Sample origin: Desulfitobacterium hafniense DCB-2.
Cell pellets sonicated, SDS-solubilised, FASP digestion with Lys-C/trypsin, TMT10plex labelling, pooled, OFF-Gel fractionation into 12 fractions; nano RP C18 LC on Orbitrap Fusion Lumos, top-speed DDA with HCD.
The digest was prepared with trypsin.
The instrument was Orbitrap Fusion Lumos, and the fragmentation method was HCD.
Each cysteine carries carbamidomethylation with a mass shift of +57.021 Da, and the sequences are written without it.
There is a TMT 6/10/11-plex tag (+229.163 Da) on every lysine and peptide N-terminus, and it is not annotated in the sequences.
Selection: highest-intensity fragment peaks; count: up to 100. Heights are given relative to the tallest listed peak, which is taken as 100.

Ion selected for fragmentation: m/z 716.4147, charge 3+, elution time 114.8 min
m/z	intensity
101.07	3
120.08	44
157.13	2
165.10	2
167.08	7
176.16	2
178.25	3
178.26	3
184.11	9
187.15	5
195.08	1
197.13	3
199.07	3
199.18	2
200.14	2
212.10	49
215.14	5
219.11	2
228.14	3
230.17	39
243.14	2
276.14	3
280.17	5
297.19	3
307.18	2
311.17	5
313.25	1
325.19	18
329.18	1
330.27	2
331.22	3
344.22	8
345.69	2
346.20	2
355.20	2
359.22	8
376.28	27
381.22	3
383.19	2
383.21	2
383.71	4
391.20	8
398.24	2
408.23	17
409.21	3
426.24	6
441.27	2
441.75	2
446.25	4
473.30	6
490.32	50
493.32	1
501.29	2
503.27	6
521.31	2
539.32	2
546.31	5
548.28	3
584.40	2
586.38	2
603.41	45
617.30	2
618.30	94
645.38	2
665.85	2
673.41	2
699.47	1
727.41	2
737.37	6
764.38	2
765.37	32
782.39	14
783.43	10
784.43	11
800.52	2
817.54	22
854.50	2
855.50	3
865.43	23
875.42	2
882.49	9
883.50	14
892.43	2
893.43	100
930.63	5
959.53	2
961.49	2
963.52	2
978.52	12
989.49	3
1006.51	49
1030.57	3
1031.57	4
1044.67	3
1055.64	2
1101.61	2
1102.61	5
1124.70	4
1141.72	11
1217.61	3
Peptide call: ESGDFQLPNLTLLNK - 0.99
Modifications: only the fixed ones
Molecular formula: C91[13C]8H161N21[15N]2O29
Mass error: +8.5 ppm
Explained intensity: 77%
Bonds covered: 13 of 14
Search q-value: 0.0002
Measured neutral mass: 2146.222 Da
Residues whose order the peaks leave open: T11-L12
Peak annotations:
| m/z | ion |
|---|---|
| 893.43 | b(6) |
| 618.30 | b(4) |
| 490.32 | y(2) |
| 212.10 | internal PN |
| 1006.51 | b(7) |
| 603.41 | y(3) |
| 120.08 | imm. F |
| 230.17 | intact tag |
| 765.37 | b(5) |
| 376.28 | y(1) |
| 865.43 | a(6) |
| 817.54 | y(5) |
| 325.19 | internal LPN |
| 978.52 | a(7) |
| 1141.72 | y(8) |
| 184.11 | internal PN-CO |
| 359.22 | b(1) |
| 737.37 | a(5) |
| 503.27 | b(3) |
| 426.24 | internal PNLT |
| 473.30 | y(2)-NH3 |
| 930.63 | y(6) |
| 311.17 | internal NLT-H2O |
| 187.15 | internal LT-CO |
| 215.14 | internal LT |
| 446.25 | b(2) |
| 1124.70 | y(8)-NH3 |
| 1217.61 | b(9) |
| 1044.67 | y(7) |
| 276.14 | internal FQ |
| 197.13 | internal LT-H2O |
| 989.49 | b(7)-NH3 |
| 228.14 | internal NL |
| 101.07 | imm. Q |
| 331.22 | a(1) |
| 586.38 | y(3)-NH3 |
| 539.32 | internal PNLTL |
| 200.14 | internal NL-CO |
| 875.42 | b(6)-H2O |
| 800.52 | y(5)-NH3 |
| 699.47 | y(4)-NH3 |
| 329.18 | internal NLT |